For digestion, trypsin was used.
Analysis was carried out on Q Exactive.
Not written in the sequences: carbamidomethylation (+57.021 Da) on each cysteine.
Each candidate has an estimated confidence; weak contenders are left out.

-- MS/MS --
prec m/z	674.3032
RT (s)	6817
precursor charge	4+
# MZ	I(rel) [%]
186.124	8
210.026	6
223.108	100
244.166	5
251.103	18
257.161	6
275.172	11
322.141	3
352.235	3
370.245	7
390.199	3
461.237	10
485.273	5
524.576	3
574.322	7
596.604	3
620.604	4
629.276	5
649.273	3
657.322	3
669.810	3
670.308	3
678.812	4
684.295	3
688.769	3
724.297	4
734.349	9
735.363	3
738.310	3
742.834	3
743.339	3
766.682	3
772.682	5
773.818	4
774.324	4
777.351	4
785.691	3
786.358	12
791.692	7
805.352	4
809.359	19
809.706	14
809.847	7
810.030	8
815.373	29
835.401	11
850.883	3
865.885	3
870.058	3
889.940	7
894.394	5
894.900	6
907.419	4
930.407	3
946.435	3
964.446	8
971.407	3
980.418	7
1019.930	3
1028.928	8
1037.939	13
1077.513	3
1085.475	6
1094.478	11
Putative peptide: no confident match